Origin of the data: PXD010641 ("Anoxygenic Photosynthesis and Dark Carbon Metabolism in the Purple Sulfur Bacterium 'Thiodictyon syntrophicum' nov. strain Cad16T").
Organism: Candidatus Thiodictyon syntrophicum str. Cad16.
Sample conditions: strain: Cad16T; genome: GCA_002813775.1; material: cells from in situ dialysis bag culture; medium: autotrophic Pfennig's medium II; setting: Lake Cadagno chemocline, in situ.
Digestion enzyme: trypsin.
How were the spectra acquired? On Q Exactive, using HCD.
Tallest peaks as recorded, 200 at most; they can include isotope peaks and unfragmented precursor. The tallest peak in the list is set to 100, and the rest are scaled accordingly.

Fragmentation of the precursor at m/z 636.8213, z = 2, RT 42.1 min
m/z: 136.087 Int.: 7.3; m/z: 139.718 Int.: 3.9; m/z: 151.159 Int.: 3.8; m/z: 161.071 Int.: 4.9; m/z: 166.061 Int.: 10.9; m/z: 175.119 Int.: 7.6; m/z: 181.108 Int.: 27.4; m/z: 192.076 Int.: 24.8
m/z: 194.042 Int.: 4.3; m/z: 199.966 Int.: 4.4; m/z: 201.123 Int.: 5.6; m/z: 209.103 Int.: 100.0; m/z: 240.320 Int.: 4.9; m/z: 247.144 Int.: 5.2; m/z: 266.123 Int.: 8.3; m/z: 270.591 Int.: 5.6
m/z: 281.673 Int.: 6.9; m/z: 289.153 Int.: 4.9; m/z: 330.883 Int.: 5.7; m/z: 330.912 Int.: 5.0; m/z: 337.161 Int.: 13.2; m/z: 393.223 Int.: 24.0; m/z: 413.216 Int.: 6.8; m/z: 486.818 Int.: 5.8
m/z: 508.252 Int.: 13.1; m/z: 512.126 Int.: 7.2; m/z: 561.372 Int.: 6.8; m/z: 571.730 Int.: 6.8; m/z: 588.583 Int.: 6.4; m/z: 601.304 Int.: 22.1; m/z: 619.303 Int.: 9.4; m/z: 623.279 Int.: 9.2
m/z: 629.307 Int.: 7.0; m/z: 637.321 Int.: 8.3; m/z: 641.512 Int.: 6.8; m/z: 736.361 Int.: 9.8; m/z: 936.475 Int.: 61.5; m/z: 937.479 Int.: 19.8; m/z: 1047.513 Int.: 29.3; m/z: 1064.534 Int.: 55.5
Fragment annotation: y1 +R 175.119 | y3 +FA 393.223 | y4 +D 508.252 | y5 +D 623.279 | y6 +I 736.361 | y8 +SI 936.475 | y9 +Q 1064.534 | y10++ +H 601.304 | b2 +AH 209.103 | b3 +Q 337.161 | y9-NH3 1047.513 | a2 181.108 | internal-SI 201.123 | internal-HQ 266.123 | y8 M+1 937.479
Sequences that fit: {"AHQSIIDDFAR": "99%"}
Mods: none | Matched intensity: 70% | Cleavages seen: 8 of 10 | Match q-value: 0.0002 | Organism: Candidatus Thiodictyon | Precursor neutral mass: 1271.628 Da | Order taken from the database: S4-I5, F9-A10